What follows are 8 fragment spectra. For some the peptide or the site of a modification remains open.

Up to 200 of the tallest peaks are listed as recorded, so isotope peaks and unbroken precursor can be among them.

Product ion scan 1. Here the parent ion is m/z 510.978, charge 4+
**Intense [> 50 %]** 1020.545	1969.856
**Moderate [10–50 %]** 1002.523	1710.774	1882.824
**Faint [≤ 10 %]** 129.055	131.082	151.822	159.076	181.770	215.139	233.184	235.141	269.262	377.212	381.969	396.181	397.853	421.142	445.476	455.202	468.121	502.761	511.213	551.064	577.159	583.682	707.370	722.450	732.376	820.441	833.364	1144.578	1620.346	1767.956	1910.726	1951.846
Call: no reliable match

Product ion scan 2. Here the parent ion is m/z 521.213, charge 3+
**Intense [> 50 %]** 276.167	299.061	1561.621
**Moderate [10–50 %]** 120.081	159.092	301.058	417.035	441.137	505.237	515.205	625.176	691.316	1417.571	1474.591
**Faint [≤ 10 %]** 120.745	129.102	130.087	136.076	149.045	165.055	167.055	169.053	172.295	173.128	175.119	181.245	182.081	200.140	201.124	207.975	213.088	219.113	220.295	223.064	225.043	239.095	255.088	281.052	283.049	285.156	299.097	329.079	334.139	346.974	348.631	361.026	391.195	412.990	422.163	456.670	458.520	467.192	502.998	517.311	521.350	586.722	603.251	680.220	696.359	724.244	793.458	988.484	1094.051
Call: SGPDTEVFWNDTR plus a calcium ion in place of two protons (+37.947 Da), site not determined (probable)
Peak identities: 120.081 imm. F | 159.092 imm. W | 175.119 y1 | 276.167 y2 | 391.195 y3 | 505.237 y4 | 515.205 prec-H2O+++ | 603.251 y9++ | 625.176 b6 | 691.316 y5 | 724.244 b7 | 1417.571 y11 | 1474.591 y12 | 1561.621 prec

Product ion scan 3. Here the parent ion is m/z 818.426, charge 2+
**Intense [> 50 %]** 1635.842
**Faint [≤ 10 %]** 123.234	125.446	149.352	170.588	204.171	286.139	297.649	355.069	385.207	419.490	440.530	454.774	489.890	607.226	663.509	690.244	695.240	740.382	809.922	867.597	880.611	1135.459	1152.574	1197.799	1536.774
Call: VGVEVEELPVSESLK + a sodium ion in place of a proton (+21.982 Da) (site open) (possible)
Peak identities: 385.207 b4 | 740.382 y13++ | 809.922 prec-NH3++ | 1152.574 y10 | 1536.774 y14 | 1635.842 prec

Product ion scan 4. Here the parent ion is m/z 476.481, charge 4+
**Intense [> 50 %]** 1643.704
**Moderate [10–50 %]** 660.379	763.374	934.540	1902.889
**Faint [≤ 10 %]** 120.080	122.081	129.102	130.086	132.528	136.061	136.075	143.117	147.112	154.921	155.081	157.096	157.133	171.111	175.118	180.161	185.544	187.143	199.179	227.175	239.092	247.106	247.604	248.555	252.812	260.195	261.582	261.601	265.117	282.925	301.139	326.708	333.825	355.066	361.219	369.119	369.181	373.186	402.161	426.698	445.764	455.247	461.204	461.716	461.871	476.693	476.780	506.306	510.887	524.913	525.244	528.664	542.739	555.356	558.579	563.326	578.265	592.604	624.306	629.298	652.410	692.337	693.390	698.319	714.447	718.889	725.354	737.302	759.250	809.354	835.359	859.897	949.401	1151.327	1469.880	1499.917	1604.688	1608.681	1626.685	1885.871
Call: AVANQVVDNYYRPDLK with a calcium ion in place of two protons (+37.947 Da); the site is not settled (possible)
Peak identities: 129.102 y1-H2O | 130.086 y1-NH3 | 136.075 imm. Y | 143.117 a2 | 147.112 y1 | 171.111 b2 | 260.195 y2 | 455.247 y4-NH3 | 578.265 y14+++ | 835.359 b8 | 949.401 b9 | 1626.685 b14-NH3 | 1643.704 b14 | 1902.889 prec

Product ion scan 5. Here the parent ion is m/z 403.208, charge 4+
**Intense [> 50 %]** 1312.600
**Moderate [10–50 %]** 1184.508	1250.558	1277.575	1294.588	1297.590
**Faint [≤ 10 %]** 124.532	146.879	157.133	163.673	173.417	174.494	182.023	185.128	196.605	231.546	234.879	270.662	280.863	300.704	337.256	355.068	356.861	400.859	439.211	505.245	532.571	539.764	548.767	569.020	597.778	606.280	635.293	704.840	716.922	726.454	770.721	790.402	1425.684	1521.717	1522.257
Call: none found

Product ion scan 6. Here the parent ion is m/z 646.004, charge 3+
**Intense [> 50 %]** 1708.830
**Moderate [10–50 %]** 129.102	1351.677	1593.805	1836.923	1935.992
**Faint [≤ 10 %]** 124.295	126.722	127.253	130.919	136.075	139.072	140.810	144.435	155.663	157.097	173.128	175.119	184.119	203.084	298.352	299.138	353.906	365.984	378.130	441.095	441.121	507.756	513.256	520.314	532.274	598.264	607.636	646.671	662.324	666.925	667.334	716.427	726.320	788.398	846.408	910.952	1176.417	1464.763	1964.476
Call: VKDEIVLDGNDIELVSR, carrying a sodium ion in place of a proton (+21.982 Da) at an undetermined site (probable)
Peak identities: 175.119 y1 | 667.334 b12++ | 716.427 y6 | 788.398 b14++ | 846.408 y15-NH3++ | 1351.677 y12 | 1464.763 y13 | 1593.805 y14 | 1708.830 y15 | 1836.923 y16 | 1935.992 prec

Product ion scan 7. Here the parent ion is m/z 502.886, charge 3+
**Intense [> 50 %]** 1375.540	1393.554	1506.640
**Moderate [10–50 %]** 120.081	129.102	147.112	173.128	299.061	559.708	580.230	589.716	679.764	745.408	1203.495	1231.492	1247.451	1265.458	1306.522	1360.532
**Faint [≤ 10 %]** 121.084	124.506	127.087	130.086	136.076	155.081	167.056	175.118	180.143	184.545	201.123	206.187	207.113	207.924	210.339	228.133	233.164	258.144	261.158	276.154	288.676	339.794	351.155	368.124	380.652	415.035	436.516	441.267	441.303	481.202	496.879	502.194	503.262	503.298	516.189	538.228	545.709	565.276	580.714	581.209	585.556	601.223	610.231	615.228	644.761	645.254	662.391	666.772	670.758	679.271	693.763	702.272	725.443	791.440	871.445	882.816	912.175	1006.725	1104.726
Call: no peptide assigned

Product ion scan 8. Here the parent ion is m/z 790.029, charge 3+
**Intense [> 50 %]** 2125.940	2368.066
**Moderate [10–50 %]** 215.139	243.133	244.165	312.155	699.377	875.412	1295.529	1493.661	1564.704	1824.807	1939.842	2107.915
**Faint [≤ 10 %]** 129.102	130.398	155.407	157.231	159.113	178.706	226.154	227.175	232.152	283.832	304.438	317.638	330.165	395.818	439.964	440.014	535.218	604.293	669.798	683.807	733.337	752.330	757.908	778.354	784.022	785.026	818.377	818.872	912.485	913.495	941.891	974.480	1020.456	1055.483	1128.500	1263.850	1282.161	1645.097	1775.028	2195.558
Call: LESVDTSAVEPEVVAAESGSEPK + a calcium ion in place of two protons (+37.947 Da) (site open) (probable)
Peak identities: 129.102 y1-H2O | 215.139 a2 | 226.154 y2-H2O | 243.133 b2 | 244.165 y2 | 312.155 b3-H2O | 330.165 b3 | 604.293 y6 | 733.337 y7 | 752.330 y22+++ | 784.022 prec-H2O+++ | 875.412 y9 | 974.480 y10 | 1295.529 b12 | 1493.661 b14 | 1564.704 b15 | 1824.807 y18 | 1939.842 y19 | 2107.915 y21-H2O | 2125.940 y21 | 2368.066 prec

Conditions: Sampled organism(s): Arabidopsis thaliana. The protease used was trypsin. MS used: Q Exactive. Where isotope peaks gave a fragment's charge, it was converted to its singly charged m/z.